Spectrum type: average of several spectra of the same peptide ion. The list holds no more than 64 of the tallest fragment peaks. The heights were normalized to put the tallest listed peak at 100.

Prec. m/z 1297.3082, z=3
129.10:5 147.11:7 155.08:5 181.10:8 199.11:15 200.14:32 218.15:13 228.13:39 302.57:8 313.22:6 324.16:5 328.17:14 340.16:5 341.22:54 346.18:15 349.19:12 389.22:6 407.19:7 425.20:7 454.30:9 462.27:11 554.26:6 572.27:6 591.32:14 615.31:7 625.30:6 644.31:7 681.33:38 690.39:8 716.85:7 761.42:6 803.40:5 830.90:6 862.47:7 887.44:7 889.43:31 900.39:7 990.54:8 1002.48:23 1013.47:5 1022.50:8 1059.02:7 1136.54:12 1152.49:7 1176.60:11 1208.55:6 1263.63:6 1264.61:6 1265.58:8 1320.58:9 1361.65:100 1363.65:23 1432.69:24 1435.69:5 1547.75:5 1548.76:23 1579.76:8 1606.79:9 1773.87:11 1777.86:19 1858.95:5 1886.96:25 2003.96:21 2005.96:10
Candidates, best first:
  NLIIADNVHGESGLDGPALPEPTFAPQNC(cam)TAVELMAK - 0.99
Molecular formula: C169H269N45O56S2
Calculated monoisotopic mass: 3888.9026 Da
Matched intensity: 83%
Backbone bonds with an ion: 25 of 36
Order not fixed by the main ion series: N1-L2, A5-H9, G10-E11, G13-D15, P17-A18, P20-E21, P22-T23
Matched peaks: {"y1-H2O": 129.10, "y1": 147.11, "GP internal": 155.08, "PT-H2O internal": 181.10, "PT internal": 199.11, "a2": 200.14, "y2": 218.15, "b2": 228.13, "a3": 313.22, "PEP internal": 324.16, "PTF-H2O internal": 328.17, "PQN internal": 340.16, "b3": 341.22, "PTF internal": 346.18, "y3": 349.19, "PEPT internal": 425.20, "b4": 454.30, "y4": 462.27, "PEPTF internal": 572.27, "y5": 591.32, "y12++": 681.33, "y6": 690.39, "y13++": 716.85, "y7": 761.42, "b16++": 803.40, "y8": 862.47, "b18++": 887.44, "y16++": 889.43, "b9": 990.54, "y18++": 1002.48, "y9": 1022.50, "y19++": 1059.02, "y10": 1136.54, "b11": 1176.60, "b12": 1263.63, "y11": 1264.61, "y12": 1361.65, "y13": 1432.69, "b15": 1548.76, "y14": 1579.76, "b18": 1773.87, "y16": 1777.86, "a19": 1858.95, "b19": 1886.96, "y18": 2003.96}

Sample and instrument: The sample was obtained from Escherichia coli. Fragment ions were generated by HCD.